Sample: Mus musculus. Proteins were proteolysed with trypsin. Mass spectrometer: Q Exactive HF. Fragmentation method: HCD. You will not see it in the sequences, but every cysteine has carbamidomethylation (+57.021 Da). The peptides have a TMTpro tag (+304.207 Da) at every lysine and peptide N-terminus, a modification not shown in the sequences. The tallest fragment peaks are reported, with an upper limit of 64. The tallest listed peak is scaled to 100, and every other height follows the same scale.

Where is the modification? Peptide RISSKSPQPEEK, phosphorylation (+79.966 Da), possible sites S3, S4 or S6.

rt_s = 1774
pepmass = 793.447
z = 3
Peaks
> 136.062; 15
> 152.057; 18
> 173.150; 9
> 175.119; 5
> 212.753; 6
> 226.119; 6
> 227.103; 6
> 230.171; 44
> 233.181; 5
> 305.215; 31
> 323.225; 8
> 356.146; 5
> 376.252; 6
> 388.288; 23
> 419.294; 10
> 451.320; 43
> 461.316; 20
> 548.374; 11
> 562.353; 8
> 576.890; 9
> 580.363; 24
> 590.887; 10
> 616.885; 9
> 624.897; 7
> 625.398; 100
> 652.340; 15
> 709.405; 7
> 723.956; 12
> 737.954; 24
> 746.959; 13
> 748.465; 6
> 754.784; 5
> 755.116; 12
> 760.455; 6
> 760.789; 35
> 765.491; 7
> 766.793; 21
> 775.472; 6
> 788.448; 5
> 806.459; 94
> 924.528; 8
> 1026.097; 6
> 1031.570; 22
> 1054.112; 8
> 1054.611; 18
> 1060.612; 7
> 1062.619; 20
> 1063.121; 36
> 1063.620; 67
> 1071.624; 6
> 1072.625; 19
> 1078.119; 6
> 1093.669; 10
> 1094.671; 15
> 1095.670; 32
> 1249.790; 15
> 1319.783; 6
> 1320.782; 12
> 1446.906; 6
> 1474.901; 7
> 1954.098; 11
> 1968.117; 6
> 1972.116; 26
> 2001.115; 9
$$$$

Judged by b5^2+ at 590.887 and b4 at 748.465, the fit is to S6 and not to S4. Fits S6, not S3: b5^2+ at 590.887 and b4 at 748.465. The modified site is S6, giving RISSKS(+79.97)PQPEEK.

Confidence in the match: 0.99
Identified fragments:
| m/z | ion |
|---|---|
| 451.320 | y1 |
| 580.363 | y2 |
| 709.405 | y3 |
| 806.459 | y4 |
| 1031.570 | y6 |
| 461.316 | b1 |
| 748.465 | b4 |
| 590.887 | b5^2+ |
| 562.353 | y2-H2O |
| 788.448 | y4-H2O |
| 1249.790 | b6-H3PO4 |
| 625.398 | b6-H3PO4^2+ |
| 1474.901 | b8-H3PO4 |
| 737.954 | b8-H3PO4^2+ |
| 760.789 | precursor-H3PO4^3+ |
| 356.146 | PEE internal |
| 305.215 | intact tag |